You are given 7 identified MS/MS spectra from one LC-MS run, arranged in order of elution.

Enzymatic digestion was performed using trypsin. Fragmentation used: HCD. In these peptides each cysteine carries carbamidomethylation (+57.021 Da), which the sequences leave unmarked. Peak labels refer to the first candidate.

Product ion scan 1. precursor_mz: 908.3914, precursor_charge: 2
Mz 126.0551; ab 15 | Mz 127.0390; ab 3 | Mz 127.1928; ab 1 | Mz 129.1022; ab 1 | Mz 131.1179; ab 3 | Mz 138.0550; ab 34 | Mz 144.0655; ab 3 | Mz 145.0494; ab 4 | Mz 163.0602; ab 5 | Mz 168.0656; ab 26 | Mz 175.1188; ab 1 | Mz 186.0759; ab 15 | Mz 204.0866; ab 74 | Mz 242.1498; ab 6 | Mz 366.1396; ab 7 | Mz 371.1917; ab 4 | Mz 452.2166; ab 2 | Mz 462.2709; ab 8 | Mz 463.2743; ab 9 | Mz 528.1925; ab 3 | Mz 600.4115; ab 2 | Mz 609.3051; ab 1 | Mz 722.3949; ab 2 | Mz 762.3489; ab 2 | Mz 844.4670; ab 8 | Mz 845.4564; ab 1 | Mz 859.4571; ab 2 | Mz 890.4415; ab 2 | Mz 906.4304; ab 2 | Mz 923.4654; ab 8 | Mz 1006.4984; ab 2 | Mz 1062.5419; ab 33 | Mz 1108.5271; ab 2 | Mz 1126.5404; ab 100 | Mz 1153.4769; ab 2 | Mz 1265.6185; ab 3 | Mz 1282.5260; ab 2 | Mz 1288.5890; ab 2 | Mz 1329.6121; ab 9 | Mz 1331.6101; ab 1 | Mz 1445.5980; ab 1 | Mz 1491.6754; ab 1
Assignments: y4 452.2166; y10 1153.4769; y11 1282.5260; b2 242.1498; b3 371.1917; y1-H2O 129.1022
Match: LQEYENDQNTEAM(+15.99)SK
Posterior probability: 0.90
Elemental formula: C73H114N20O32S
Calculated mass: 1814.7629 Da
Mass error: +3.0 ppm
Neutral mass: 1814.768 Da
Residues the ladder does not order: L1-Q2, N6-E11, A12-K15

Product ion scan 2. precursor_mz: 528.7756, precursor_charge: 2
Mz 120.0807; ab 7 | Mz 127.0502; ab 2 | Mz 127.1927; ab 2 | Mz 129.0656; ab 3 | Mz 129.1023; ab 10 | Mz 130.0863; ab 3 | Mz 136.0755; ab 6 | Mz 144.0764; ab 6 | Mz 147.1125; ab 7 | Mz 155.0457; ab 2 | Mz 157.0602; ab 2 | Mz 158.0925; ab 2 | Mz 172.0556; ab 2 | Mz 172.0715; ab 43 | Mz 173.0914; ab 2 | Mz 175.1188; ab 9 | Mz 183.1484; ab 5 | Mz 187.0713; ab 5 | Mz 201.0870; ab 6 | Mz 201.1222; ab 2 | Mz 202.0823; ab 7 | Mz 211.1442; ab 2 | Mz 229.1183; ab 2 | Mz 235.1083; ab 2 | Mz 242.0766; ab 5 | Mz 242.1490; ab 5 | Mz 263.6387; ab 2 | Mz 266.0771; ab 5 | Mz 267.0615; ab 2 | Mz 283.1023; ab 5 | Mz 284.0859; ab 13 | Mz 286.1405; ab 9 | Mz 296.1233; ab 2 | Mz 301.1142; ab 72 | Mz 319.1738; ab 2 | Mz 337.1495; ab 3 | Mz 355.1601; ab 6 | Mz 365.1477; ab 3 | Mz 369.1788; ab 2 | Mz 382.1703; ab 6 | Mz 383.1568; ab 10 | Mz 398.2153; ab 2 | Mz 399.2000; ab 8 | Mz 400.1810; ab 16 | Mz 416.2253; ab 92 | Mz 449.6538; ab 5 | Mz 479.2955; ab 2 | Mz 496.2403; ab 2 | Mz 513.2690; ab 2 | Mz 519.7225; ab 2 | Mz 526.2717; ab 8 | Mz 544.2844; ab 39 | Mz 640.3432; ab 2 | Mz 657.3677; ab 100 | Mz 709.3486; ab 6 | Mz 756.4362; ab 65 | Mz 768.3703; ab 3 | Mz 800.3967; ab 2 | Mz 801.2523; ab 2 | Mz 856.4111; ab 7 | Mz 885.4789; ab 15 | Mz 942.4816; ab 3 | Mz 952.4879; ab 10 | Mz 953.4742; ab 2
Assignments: y1 175.1188; y3 319.1738; y4 416.2253; y5 544.2844; y6 657.3677; y7 756.4362; y8 885.4789; b2 172.0715; b3 301.1142; b4 400.1810; b5 513.2690; y1-NH3 158.0925; y4-H2O 398.2153; y4-NH3 399.2000; y5-H2O 526.2717; y5-H2O^2 263.6387; y6-NH3 640.3432; b2-NH3 155.0457; b3-H2O 283.1023; b3-NH3 284.0859; b4-H2O 382.1703; b4-NH3 383.1568; b5-NH3 496.2403; a2 144.0764; internal GE 187.0713; internal EV-CO 201.1222; internal EV 229.1183; internal LQ 242.1490; internal GEV 286.1405
Match: NGEVLQPSGR
Posterior probability: 0.99
Elemental formula: C43H73N15O16
Calculated mass: 1055.5360 Da
Mass error: +0.6 ppm
Neutral mass: 1055.537 Da
Residues the ladder does not order: N1-G2, S8-G9

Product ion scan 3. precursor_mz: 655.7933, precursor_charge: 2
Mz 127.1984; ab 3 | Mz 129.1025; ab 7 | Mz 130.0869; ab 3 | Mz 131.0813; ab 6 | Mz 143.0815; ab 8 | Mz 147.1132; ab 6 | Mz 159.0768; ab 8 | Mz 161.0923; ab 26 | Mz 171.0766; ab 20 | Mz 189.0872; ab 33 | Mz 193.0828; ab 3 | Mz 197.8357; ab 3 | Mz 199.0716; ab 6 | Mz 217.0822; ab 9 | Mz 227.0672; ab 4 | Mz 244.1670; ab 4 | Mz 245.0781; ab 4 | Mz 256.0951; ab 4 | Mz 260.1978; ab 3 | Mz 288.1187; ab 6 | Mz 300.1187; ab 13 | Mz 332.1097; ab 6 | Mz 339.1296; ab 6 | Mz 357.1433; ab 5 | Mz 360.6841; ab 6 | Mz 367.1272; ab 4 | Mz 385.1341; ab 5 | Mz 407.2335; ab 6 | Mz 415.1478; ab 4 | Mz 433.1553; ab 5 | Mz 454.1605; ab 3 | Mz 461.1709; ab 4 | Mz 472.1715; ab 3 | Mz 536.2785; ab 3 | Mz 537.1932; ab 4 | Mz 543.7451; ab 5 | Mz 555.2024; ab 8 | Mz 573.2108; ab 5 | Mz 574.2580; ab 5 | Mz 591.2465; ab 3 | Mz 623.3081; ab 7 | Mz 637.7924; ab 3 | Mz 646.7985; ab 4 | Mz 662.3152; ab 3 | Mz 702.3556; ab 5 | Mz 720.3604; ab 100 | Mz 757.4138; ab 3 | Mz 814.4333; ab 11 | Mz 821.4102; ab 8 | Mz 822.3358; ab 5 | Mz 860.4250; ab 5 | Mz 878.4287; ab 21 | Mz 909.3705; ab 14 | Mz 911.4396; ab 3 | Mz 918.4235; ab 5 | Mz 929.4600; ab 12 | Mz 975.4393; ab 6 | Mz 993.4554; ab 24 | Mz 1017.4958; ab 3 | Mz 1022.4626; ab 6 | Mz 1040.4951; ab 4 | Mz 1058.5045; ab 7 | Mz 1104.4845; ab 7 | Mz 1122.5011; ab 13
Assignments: y1 147.1132; y2 260.1978; y3 407.2335; y4 536.2785; y5 623.3081; y6 720.3604; y6^2 360.6841; y7 821.4102; y8 878.4287; y9 993.4554; y10 1122.5011; b2 189.0872; b4 433.1553; y1-H2O 129.1025; y1-NH3 130.0869; y6-H2O 702.3556; y7-CH4SO 757.4138; y8-CH4SO 814.4333; y8-H2O 860.4250; y9-CH4SO 929.4600; y9-H2O 975.4393; y10-CH4SO 1058.5045; y10-H2O 1104.4845; b2-H2O 171.0766; b3-H2O 300.1187; b4-H2O 415.1478; b5-H2O 472.1715; b6-H2O 573.2108; a2 161.0923; internal GT-CO 131.0813; internal GT 159.0768; internal SE-H2O 199.0716; internal SE 217.0822; internal ED-H2O 227.0672; internal ED 245.0781; internal SED 332.1097; internal PSEM(+15.99) 461.1709; internal PSEM(+15.99)L 574.2580
Match: TSEDGTPSEM(+15.99)LK
Posterior probability: 0.99
Elemental formula: C52H87N13O24S
Calculated mass: 1309.5708 Da
Mass error: +1.0 ppm
Neutral mass: 1309.572 Da
Residues the ladder does not order: T1-S2

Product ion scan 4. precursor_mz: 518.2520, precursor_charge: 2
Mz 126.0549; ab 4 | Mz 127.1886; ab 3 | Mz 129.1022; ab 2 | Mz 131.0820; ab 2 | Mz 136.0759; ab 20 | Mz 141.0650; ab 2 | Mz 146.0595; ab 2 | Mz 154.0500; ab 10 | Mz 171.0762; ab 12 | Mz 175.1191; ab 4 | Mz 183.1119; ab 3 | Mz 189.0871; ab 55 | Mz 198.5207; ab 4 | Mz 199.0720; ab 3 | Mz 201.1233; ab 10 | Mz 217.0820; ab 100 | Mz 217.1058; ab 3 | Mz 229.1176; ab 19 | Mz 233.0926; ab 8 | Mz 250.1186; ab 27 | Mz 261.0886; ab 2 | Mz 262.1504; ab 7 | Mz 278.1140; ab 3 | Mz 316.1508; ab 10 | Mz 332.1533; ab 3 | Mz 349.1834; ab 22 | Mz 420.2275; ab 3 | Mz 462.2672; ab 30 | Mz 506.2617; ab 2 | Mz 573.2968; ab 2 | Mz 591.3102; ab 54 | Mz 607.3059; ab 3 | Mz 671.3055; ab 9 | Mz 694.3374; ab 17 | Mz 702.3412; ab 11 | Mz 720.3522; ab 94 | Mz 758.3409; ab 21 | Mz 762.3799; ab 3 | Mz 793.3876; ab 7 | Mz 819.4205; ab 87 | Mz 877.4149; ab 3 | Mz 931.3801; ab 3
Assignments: y1 175.1191; y2 262.1504; y3 349.1834; y4 462.2672; y5 591.3102; y6 720.3522; y7 819.4205; b2 217.0820; b3 316.1508; y3-NH3 332.1533; y5-H2O 573.2968; y6-H2O 702.3412; b2-H2O 199.0720; a2 189.0871; internal LS-H2O 183.1119; internal LS 201.1233; internal EV 229.1176
Match: SEVEELSSR
Posterior probability: 0.99
Elemental formula: C41H70N12O19
Calculated mass: 1034.4880 Da
Mass error: +1.4 ppm
Neutral mass: 1034.489 Da
Residues the ladder does not order: S1-E2

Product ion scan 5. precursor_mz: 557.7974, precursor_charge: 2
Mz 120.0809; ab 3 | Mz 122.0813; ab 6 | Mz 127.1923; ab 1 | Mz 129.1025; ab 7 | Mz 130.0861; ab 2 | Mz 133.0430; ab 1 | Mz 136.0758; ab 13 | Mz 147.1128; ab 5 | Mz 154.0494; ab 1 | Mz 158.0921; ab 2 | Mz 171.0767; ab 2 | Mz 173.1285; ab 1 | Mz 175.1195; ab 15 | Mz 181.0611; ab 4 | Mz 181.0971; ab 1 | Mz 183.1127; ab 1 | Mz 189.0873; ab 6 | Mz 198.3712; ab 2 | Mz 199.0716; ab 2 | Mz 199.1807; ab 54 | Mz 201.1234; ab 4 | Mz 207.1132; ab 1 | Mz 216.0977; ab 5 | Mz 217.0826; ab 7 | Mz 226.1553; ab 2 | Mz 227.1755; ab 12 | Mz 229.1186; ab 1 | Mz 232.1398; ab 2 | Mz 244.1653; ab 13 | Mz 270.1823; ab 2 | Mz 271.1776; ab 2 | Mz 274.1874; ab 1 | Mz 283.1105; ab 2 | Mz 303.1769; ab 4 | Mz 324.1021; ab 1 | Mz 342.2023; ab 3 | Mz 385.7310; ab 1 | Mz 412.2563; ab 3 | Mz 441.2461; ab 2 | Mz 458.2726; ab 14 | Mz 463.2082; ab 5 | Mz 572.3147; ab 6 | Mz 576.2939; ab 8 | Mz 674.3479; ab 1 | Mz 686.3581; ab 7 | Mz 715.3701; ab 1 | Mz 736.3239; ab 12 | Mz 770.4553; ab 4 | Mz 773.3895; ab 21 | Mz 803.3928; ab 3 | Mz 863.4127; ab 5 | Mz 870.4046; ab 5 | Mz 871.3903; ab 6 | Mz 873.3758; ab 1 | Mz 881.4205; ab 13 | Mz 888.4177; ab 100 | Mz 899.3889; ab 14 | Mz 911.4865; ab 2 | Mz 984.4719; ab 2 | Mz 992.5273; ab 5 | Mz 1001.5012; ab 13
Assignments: y1 175.1195; y2 274.1874; y4 458.2726; y5 572.3147; y6 686.3581; y7 773.3895; y8 888.4177; y9 1001.5012; b2 227.1755; b3 342.2023; y1-NH3 158.0921; y4-NH3 441.2461; y8-H2O 870.4046; y8-NH3 871.3903; y9-NH3 984.4719; a2 199.1807; internal ID-CO 201.1234; internal ID 229.1186
Match: IIDSNNPSVR
Posterior probability: 0.99
Elemental formula: C46H79N15O17
Calculated mass: 1113.5778 Da
Mass error: +2.2 ppm
Neutral mass: 1113.580 Da
Residues the ladder does not order: P7-S8

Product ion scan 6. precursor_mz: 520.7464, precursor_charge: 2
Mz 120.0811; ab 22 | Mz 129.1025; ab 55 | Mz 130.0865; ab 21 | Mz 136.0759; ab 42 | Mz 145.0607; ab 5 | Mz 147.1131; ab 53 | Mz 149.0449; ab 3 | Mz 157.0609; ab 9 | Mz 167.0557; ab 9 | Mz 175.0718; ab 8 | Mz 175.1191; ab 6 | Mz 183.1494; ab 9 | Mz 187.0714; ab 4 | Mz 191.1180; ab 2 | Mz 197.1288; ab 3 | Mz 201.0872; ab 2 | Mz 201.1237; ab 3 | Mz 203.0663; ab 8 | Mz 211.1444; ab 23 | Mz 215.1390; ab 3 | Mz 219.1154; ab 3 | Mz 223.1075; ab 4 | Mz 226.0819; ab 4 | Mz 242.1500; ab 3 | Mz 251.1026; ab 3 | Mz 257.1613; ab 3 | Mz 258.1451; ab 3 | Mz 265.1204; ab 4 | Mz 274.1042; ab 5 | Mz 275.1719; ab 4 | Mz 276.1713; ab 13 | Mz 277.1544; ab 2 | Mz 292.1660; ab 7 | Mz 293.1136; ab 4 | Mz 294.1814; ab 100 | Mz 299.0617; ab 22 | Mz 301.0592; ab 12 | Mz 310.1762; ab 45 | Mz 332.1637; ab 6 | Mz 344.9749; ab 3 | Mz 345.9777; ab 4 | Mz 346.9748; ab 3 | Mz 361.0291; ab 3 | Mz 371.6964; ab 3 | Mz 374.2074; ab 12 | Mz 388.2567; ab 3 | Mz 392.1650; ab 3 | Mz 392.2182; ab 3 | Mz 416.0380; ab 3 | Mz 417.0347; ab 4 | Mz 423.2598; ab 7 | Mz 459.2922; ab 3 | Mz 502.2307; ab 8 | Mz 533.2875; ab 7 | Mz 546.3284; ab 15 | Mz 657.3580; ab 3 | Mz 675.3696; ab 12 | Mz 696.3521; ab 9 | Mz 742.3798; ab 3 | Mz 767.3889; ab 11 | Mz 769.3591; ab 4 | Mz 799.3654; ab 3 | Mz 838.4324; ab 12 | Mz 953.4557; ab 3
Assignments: y1 175.1191; y4 533.2875; y5 696.3521; y6 767.3889; y8 953.4557; b2 145.0607; b3 274.1042; y2-NH3 257.1613; Y immonium 136.0759
Match: SGEAYCVVR
Posterior probability: 0.90
Elemental formula: C43H69N13O15S
Calculated mass: 1039.4757 Da
Mass error: +2.5 ppm
Neutral mass: 1039.478 Da
Residues the ladder does not order: C6-V8

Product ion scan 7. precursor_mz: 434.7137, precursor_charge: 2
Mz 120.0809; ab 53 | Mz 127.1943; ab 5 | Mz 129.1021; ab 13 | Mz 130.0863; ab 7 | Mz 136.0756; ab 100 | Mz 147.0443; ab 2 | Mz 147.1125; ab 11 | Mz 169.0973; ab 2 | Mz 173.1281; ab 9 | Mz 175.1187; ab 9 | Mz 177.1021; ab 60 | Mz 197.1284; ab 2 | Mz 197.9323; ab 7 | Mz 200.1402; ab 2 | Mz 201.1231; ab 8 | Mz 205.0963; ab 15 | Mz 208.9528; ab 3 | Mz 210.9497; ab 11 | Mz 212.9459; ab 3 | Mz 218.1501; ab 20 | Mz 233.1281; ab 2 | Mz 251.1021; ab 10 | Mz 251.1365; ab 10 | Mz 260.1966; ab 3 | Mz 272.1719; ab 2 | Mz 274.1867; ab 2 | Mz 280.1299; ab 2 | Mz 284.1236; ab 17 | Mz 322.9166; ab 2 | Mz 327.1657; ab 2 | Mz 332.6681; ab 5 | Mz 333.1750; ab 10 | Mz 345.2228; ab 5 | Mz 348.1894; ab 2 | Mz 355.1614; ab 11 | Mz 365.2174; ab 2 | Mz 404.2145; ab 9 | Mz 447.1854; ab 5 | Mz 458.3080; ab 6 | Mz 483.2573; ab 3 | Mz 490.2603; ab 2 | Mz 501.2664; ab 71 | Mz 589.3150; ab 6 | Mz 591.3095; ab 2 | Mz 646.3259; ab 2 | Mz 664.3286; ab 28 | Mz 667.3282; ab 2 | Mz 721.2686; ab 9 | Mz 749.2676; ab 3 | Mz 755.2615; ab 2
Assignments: y1 147.1125; y2 218.1501; y3 333.1750; y4 404.2145; y5 501.2664; y5^2 251.1365; y6 664.3286; y6^2 332.6681; b2 205.0963; y1-H2O 129.1021; y1-NH3 130.0863; y2-H2O 200.1402; y2-NH3 201.1231; y5-H2O 483.2573; a2 177.1021; internal PA 169.0973; internal PAD 284.1236; internal PADA 355.1614; internal YPAD 447.1854; F immonium 120.0809; Y immonium 136.0756
Match: GFYPADAK
Posterior probability: 0.99
Elemental formula: C41H57N9O12
Calculated mass: 867.4127 Da
Mass error: +0.2 ppm
Neutral mass: 867.413 Da
Residues the ladder does not order: G1-F2